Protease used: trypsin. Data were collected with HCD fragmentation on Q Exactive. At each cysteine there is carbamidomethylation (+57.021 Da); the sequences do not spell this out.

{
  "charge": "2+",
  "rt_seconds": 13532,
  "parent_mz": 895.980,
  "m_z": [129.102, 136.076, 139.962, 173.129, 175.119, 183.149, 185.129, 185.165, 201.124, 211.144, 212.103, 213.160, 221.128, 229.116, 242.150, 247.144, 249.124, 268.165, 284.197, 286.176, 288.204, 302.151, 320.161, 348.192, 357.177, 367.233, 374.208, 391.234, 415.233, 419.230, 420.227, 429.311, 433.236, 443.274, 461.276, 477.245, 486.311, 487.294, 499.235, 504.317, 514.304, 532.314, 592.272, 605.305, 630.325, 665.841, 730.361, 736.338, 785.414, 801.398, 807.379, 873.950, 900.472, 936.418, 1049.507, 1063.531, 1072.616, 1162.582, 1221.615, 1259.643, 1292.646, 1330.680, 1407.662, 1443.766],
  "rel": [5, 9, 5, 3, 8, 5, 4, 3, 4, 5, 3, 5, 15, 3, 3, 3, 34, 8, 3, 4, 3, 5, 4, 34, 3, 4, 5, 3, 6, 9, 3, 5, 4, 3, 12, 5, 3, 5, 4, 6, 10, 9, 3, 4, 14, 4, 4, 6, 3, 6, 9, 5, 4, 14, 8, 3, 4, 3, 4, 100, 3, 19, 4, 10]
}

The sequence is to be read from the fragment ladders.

Neutral precursor mass: 1789.945 Da, from m/z 895.980 at charge 2+.

y ions in order from the C-terminus, measured from water plus a proton (19.018):
y1 175.119: +156.101 = R
y? 477.245: +302.126 = an unread stretch
y? 605.305: +128.060 = Q
y? 736.338: +131.033 = M
y? 807.379: +71.041 = A
y? 936.418: +129.039 = E
y? 1049.507: +113.089 = L/I
y? 1162.582: +113.075 = L/I
y? 1259.643: +97.061 = P
y? 1330.680: +71.037 = A
y? 1443.766: +113.086 = L/I
The whole peptide (MH+) lies 347.19 above the last y ion, matching an unread stretch

b ladder, read from the N-terminal end, beginning with a proton (1.007):
b2 249.124: +248.117 = a gap (could be F + T, in either order)
b3 348.192: +99.068 = V
b4 461.276: +113.084 = L/I
b5 532.314: +71.038 = A

Reading, N- to C-terminus: <248.117>VLAPLLEAMQ<302.126>R (unresolved stretches are given as masses). Each L may be isoleucine.

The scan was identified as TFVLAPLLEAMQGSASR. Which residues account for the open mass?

248.117: TF, 248.116 by calculation
302.126: GSAS, 302.123 by calculation
Whole peptide: calculated 1789.940 Da, measured 1789.945.

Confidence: 99%
Peaks accounted for: y(1) (175.12) | internal-PL-CO (183.15) | internal-LA (185.13) | internal-VL-CO (185.17) | internal-PL (211.14) | internal-VL (213.16) | a(2) (221.13) | internal-FV (247.14) | b(2) (249.12) | internal-VLA (284.20) | b(3) (348.19) | b(4) (461.28) | y(5) (477.25) | a(5) (504.32) | b(5)-H2O (514.30) | b(5) (532.31) | y(6) (605.31) | y(12)++ (630.33) | y(13)++ (665.84) | y(7) (736.34) | y(8) (807.38) | y(9) (936.42) | y(10) (1049.51) | y(11) (1162.58) | y(12) (1259.64) | y(13) (1330.68) | y(14) (1443.77)